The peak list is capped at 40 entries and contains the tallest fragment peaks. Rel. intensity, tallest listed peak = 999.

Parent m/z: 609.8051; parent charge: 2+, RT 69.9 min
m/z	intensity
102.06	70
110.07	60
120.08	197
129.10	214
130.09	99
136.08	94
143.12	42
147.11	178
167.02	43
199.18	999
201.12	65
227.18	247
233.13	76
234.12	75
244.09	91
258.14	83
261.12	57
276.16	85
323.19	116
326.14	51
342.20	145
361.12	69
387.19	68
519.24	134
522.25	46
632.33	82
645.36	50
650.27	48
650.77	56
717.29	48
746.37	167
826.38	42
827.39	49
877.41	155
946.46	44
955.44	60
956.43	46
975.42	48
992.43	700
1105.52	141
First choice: LLDMNLNEEK
Chance of being right: 0.99
Mods: none
Chemical formula: C51H87N13O19S
Calculated monoisotopic mass: 1217.5962 Da
Precursor error: -0.4 ppm
Protein match: Protein diaphanous homolog 1 (DIAPH1, O60610)
Measured neutral mass: 1217.596 Da
Order taken from the database: N7-E8
Assignments:
102.06: immonium E
129.10: y1-18
130.09: y1-17
147.11: y1
199.18: a2
227.18: b2
244.09: int NE
258.14: y2-18
276.16: y2
342.20: b3
361.12: int DMN
387.19: y3-18
519.24: y4
632.33: y5
746.37: y6
877.41: y7
975.42: y8-17
992.43: y8
1105.52: y9

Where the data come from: Material from Homo sapiens was analysed. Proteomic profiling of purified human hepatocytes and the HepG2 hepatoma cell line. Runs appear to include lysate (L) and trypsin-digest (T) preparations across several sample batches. The sample: method: Q Exactive, LC-MS/MS. Fragmented by HCD.